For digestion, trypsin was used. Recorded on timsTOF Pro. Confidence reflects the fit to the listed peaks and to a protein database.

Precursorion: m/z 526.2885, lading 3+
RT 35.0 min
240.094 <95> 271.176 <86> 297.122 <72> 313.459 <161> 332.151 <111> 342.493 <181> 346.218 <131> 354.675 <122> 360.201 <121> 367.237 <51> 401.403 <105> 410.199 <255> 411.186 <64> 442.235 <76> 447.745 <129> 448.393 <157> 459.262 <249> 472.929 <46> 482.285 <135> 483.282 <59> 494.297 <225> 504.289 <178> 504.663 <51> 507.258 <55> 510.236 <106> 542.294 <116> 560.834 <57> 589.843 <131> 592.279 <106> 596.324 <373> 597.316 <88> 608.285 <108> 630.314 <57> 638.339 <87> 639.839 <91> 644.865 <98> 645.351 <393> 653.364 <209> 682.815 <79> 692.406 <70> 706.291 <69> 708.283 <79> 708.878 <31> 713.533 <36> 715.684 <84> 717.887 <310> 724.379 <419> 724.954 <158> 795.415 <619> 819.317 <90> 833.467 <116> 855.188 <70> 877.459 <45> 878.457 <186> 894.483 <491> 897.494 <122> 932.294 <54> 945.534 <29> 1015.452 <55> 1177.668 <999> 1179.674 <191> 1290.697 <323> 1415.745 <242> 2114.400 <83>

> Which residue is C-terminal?
The residue is arginine (R).

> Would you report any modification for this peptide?
The answer is no.

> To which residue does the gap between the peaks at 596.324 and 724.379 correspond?
The residue mass of glutamine (Q) is 128.059, which matches the gap of 128.055.

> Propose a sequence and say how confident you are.
AAEQGLIVAQHNLGR [99%]

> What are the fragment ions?
- 442.235: y4-NH3
- 447.745: y8++
- 459.262: y4
- 504.289: y9++
- 560.834: y10++
- 596.324: y5
- 653.364: y12++
- 708.878: y13-H2O++
- 717.887: y13++
- 724.379: y6
- 795.415: y7
- 877.459: y8-NH3
- 894.483: y8
- 1177.668: y11

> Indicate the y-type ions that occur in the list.
y4, y5, y6, y7, y8, y9, y10, y11, y12 and y13.